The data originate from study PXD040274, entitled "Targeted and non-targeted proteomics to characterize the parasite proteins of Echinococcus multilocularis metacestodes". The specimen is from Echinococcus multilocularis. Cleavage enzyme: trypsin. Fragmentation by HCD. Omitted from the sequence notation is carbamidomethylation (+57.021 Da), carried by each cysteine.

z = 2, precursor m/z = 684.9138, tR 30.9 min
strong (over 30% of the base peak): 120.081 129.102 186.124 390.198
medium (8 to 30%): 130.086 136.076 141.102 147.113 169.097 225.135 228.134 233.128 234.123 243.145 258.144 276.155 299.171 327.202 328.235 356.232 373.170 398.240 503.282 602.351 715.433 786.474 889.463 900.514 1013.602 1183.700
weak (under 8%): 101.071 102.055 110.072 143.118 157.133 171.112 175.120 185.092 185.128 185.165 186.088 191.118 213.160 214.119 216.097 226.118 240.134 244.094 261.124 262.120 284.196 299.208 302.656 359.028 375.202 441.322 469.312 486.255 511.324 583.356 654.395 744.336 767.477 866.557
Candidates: {"GKGLLNAIVINEK": 0.99}
Molecular formula: C61H109N17O18
Theoretical neutral mass: 1367.8136 Da
Explained intensity: 75%
Protein's organism: Echinococcus multilocularis
Stretches of unproven order: G1-K2
Explained peaks:
- 102.055: Imm-E
- 129.102: y1-H2O
- 130.086: y1-NH3
- 143.118: internal GL-CO
- 147.113: y1
- 157.133: internal AI-CO
- 169.097: b2-NH3
- 171.112: internal GL
- 185.128: internal AI
- 185.165: internal IV-CO
- 186.088: internal NA
- 186.124: b2
- 213.160: internal IV
- 216.097: internal NE-CO
- 225.135: b3-H2O
- 226.118: b3-NH3
- 228.134: internal LN
- 243.145: b3
- 244.094: internal NE
- 258.144: y2-H2O
- 276.155: y2
- 284.196: internal GLL
- 299.171: internal LNA
- 299.208: internal KGL
- 327.202: internal VIN
- 328.235: a4
- 356.232: b4
- 373.170: y3-NH3
- 390.198: y3
- 398.240: internal GLLN
- 441.322: a5
- 469.312: b5
- 486.255: y4-NH3
- 503.282: y4
- 583.356: b6
- 602.351: y5
- 654.395: b7
- 715.433: y6
- 767.477: b8
- 786.474: y7
- 900.514: y8
- 1013.602: y9
- 1183.700: y11